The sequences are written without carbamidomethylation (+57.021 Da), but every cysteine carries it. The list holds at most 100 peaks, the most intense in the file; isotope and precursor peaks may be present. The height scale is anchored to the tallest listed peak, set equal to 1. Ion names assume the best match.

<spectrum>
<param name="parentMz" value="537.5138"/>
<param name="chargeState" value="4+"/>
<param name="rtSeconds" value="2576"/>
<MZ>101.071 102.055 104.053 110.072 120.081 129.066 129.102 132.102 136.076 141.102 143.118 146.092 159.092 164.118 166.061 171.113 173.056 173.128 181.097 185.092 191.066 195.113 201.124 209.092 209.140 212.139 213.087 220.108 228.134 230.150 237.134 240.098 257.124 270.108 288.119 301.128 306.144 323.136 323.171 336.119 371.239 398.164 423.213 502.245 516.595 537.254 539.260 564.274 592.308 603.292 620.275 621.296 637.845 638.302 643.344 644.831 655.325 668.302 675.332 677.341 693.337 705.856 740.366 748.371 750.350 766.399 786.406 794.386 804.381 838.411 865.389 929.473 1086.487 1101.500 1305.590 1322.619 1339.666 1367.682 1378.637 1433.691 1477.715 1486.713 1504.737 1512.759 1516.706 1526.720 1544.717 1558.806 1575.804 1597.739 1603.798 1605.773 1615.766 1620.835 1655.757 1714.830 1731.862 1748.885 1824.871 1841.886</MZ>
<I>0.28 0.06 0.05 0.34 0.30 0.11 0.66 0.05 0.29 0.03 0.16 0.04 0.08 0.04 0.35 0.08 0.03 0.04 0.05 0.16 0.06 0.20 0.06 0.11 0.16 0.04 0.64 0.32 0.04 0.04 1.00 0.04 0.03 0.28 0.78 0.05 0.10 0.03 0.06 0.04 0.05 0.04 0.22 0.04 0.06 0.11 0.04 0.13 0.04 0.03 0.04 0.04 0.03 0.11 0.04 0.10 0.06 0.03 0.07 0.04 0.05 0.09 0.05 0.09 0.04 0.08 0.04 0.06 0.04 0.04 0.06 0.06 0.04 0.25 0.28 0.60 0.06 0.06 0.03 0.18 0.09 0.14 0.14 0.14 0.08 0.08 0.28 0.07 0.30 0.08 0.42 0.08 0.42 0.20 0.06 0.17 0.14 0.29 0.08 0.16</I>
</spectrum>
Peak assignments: y2 at 191.066, y3 at 288.119, b2 at 237.134, b3 at 423.213, b5 at 638.302, b6 at 766.399, b9 at 1101.500, b11 at 1305.590, b12 at 1433.691, b13 at 1504.737, b13^3 at 502.245, b14 at 1603.798, b15 at 1731.862, y2-18 at 173.056, y3-18 at 270.108, y4-18 at 398.164, b13-18 at 1486.713, b15-17 at 1714.830, b16-18 at 1841.886, a2 at 209.140, a14 at 1575.804, int(AV-28) at 143.118, int(AV) at 171.113, int(PD-28) at 185.092, int(TK-18) at 212.139, int(PD) at 213.087, int(VQ) at 228.134, int(TK) at 230.150, int(QQ) at 257.124, int(WN) at 301.128, int(YGD) at 336.119, Q immonium at 101.071, H immonium at 110.072, F immonium at 120.081, Y immonium at 136.076, W immonium at 159.092
Best hit: VHWNTKYGDFGKAVQQPDG
Confidence: high, 99%
Also possible: none
Modifications: none; Calculated mass: 2146.0232 Da; Precursor mass error: +1.3 ppm; Bonds covered: 12 of 18; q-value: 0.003; Source protein: Carbonic anhydrase 2 (Ca2, P00920); Position in protein: 121-139; Precursor neutral mass: 2146.026 Da; Order not shown by the fragments: V1-H2, N4-T5, Y7-D9, F10-G11, D18-G19

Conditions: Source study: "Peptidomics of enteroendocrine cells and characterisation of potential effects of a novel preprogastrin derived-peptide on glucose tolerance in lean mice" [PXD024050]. Organism of origin: Mus musculus. The workflow contained no protease digestion step. Mass spectrometer: Q Exactive.